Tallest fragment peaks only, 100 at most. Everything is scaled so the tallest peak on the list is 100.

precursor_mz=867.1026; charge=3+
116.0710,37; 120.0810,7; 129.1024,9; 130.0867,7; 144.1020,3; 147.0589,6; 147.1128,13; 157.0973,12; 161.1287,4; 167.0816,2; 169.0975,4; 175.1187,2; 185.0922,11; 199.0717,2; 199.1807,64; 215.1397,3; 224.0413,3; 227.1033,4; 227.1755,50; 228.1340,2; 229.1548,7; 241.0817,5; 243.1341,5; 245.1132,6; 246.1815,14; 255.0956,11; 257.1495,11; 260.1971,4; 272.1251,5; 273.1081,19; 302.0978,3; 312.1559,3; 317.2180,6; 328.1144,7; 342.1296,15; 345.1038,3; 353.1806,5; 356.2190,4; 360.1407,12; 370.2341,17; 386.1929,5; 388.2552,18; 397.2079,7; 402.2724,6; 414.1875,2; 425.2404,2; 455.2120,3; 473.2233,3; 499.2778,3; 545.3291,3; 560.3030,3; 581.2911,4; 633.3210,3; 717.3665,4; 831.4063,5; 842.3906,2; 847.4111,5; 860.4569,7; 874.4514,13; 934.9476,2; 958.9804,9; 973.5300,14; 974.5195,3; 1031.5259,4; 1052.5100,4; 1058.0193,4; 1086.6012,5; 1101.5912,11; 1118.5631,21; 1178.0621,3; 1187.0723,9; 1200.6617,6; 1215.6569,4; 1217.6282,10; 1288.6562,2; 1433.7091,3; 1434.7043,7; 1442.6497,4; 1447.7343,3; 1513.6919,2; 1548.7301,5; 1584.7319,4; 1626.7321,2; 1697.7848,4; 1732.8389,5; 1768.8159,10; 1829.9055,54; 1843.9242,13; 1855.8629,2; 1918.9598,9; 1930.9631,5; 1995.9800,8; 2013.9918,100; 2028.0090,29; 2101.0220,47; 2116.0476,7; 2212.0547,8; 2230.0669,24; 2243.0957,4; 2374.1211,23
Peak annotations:
147.1128,y1 +K
246.1815,y2 +V
317.2180,y3 +A
388.2552,y4 +A
560.3030,y6 +GD
1217.6282,y11
1433.7091,y13 +SE
1548.7301,y14 +D
831.4063,y15^2+ +L
1732.8389,y16 +A
1829.9055,y17 +P
958.9804,y18^2+ +S
2013.9918,y19 +P
2101.0220,y20 +S
2230.0669,y21 +E
1187.0723,y22^2+ +E(me)
227.1755,b2 +LL
370.2341,b3 +E(me)
499.2778,b4 +E
2212.0547,b20
129.1024,y1-H2O
130.0867,y1-NH3
229.1548,y2-NH3
1995.9800,y19-H2O
1178.0621,y22-H2O^2+
199.1807,a2
157.0973,int. SP-CO
167.0816,int. SP-H2O
169.0975,int. PA
185.0922,int. SP
215.1397,int. EI-CO
243.1341,int. EI
245.1132,int. E(me)E-CO
255.0956,int. E(me)E-H2O
257.1495,int. LE(me)
272.1251,int. SPS
273.1081,int. E(me)E
342.1296,int. E(me)ES-H2O
353.1806,int. PSPA
360.1407,int. E(me)ES
386.1929,int. LE(me)E
397.2079,int. PALD
473.2233,int. LE(me)ES
581.2911,int. PSPALD
Proposed sequence: LLE(me)ESPSPALDSEIREQMGDAAVK
Reliability: favoured, 80%
Other possibilities: LLEE(me)SPSPALDSEIREQMGDAAVK [outside chance, 5%]
The site of the modification is ambiguous.

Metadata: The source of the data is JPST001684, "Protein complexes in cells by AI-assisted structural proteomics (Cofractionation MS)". The specimen is from Bacillus subtilis subsp. subtilis str. 168. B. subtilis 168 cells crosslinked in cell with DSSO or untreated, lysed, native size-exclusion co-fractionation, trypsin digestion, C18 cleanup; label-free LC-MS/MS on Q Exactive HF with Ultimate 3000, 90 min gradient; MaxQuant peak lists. Conditions of this sample: strain: 168. Proteins were subjected to digestion with trypsin.